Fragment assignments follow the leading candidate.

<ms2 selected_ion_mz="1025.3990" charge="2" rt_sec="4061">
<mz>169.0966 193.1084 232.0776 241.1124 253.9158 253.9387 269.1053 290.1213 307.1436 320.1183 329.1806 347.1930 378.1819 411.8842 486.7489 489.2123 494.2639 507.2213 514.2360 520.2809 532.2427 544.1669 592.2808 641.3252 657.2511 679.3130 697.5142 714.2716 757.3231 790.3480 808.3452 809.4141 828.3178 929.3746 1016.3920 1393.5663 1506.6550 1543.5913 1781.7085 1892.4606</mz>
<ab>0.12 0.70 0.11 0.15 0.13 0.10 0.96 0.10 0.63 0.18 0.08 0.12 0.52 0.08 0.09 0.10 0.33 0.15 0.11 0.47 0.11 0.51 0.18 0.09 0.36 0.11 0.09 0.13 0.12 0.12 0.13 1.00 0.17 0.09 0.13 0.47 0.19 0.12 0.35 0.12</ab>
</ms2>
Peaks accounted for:
- 232.0776: internal AC[Carbamidomethyl]
- 241.1124: a2
- 269.1053: b2
- 290.1213: y2-NH3
- 307.1436: y2
- 378.1819: y3
- 489.2123: y4-H2O
- 507.2213: y4
- 544.1669: b4
- 657.2511: b5
- 714.2716: b6
- 757.3231: y6
- 828.3178: b8
- 929.3746: b9
- 1016.3920: precursor-H2O(2+)
- 1393.5663: y13
- 1506.6550: y14
- 1543.5913: b14
- 1781.7085: y16
Suggested sequence: HMC[Carbamidomethyl]DLGGGTGC[Carbamidomethyl]FSYEAC[Carbamidomethyl]K (99%)
Modified residues: carbamidomethylation on C3, carbamidomethylation on C11 and carbamidomethylation on C17
Calculated mass: 2048.7849 Da
Precursor error: -0.7 ppm
Bonds covered: 10 of 17
Protein match: Acetylserotonin O-methyltransferase (NEMVEDRAFT_v1g191334, A7SMH0)
Protein positions: 185-202
Stretches of unproven order: H1-M2, C3-D4, G10-F12, S13-Y14, C17-K18

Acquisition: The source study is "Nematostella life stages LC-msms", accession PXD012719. The material is from Nematostella vectensis. The peptides result from digestion with trypsin. Mass spectrometer: Q Exactive. Fragmentation method: HCD.